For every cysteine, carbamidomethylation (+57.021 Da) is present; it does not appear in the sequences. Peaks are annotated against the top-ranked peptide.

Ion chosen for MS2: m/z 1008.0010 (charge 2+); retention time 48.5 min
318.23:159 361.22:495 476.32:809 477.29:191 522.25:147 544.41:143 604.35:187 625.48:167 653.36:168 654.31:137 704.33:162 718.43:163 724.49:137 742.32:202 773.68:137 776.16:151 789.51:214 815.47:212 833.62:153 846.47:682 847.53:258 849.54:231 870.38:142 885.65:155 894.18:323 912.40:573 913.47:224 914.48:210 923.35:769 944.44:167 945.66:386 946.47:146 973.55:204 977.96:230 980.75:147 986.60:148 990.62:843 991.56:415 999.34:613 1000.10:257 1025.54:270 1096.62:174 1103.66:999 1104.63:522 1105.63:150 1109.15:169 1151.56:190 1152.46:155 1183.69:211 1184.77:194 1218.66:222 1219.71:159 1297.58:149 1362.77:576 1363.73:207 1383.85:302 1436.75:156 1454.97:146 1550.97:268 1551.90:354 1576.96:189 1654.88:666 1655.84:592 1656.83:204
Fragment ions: 318.23 b3, 361.22 y3, 476.32 y4, 477.29 y4 13C, 522.25 b5, 604.35 y5, 653.36 b6, 718.43 y6, 776.16 y16²⁺, 789.51 y7, 846.47 y8, 847.53 y8 13C, 849.54 y17²⁺, 912.40 b9, 913.47 b9 13C, 923.35 y18²⁺, 945.66 y9, 946.47 y9 13C, 999.34 prec-H2O²⁺, 1103.66 y11, 1104.63 y11 13C, 1151.56 b12-H2O, 1152.46 b12-H2O 13C, 1218.66 y12, 1219.71 y12 13C, 1297.58 b14, 1362.77 y14, 1363.73 y14 13C, 1654.88 b17, 1655.84 b17 13C
Call: AVFFGMGSDGTVGANKN(+0.98)TIK
Confidence: 95%
Other possibilities: nothing close
Calculated mass: 2013.9830 Da
Explained intensity: 60%
Precursor neutral mass: 2013.987 Da

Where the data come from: Material from Cutibacterium granulosum DSM 20700 was analysed. Protein cleavage by trypsin. Peptides were fragmented with CID and the spectra were recorded on Orbitrap Fusion Lumos. MS2 resolution: low (0.5 m/z tolerance).